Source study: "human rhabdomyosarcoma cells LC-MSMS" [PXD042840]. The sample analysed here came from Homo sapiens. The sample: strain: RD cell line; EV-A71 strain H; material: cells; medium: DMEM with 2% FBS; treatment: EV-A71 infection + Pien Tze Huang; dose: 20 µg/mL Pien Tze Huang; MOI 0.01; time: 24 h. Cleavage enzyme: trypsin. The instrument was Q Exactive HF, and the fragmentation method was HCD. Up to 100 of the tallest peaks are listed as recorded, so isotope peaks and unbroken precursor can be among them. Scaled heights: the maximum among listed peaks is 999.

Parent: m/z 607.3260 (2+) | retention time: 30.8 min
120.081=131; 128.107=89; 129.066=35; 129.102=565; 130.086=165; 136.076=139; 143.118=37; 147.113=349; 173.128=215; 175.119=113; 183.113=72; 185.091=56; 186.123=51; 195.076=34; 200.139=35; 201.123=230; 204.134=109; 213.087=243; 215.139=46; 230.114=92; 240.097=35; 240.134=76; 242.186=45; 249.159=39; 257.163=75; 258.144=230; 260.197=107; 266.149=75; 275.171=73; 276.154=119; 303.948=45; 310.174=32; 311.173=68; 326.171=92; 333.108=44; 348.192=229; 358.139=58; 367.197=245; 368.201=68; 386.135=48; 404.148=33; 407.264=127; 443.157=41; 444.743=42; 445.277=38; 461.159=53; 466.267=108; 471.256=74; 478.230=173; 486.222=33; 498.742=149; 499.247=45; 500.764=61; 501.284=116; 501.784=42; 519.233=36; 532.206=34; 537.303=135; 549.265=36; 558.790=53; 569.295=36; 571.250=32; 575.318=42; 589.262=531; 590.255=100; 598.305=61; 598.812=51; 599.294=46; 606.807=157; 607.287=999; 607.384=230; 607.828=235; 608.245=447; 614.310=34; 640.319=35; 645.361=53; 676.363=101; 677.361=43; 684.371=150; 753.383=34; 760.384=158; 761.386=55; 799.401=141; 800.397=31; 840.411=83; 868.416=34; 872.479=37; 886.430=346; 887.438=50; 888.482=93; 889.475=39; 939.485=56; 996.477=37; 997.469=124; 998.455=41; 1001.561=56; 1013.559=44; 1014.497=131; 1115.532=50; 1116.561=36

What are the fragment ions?
147.113 is y1 +K, 275.171 is y2 +Q, 445.277 is y4 +AV, 645.361 is y6 +AE, 760.384 is y7 +D, 888.482 is y8 +K, 444.743 is y8++, 1001.561 is y9 +L, 501.284 is y9++, 213.087 is b2 +PD, 326.171 is b3 +L, 569.295 is b5 +KD, 840.411 is b8 +AEA, 939.485 is b9 +V, 129.102 is y1-H2O, 130.086 is y1-NH3, 257.163 is y2-H2O, 258.144 is y2-NH3, 195.076 is b2-H2O, 185.091 is a2, 501.784 is y9++ 13C, 761.386 is y7 13C

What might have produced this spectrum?
* PDLKDAEAVQK, probability 99%

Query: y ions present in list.
y1, y2, y4, y6, y7, y8 and y9.

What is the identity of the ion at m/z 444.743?
You are looking at y8++ at m/z 444.743, which corresponds to the last 8 residues (KDAEAVQK), charge 2+.